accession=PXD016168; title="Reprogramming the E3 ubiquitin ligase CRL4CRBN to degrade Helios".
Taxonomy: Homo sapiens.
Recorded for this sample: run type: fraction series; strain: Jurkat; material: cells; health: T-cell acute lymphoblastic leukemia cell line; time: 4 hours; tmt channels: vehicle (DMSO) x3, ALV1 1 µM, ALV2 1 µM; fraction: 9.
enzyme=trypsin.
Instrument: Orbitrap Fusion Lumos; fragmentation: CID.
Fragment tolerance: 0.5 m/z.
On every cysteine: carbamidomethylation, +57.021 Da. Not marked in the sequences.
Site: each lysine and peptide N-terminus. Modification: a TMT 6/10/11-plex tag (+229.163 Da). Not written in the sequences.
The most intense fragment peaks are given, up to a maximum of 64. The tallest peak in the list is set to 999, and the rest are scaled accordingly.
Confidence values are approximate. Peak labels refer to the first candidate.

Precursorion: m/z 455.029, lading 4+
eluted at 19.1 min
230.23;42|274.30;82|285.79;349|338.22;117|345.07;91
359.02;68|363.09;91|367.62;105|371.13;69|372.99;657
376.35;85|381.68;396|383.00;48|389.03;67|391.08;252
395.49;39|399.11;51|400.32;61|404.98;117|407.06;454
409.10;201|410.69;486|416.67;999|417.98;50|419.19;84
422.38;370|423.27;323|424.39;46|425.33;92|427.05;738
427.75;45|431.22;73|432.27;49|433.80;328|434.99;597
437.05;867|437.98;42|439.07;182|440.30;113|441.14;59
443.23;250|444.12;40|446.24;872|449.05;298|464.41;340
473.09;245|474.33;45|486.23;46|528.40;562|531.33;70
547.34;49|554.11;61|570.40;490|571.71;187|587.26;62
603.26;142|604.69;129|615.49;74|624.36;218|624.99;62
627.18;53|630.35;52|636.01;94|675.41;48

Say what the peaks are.
376.35  y1
570.40  y3
528.40  y5++
636.01  y7++
400.32  b2
547.34  b3
675.41  b4
624.36  b7++
381.68  b5++ or y6+++

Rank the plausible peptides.
AVM[Oxidation]QSQKPPK
Posterior probability: 0.99
Other candidates: none

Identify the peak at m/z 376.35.
Peak at m/z 376.35, assigned y1: the last residue (K), charge 1+.

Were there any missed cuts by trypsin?
None present.

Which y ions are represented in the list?
y1, y3, y5 and y7.

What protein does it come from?
Structural maintenance of chromosomes protein 6 (SMC6, Q96SB8), residues 622 to 631.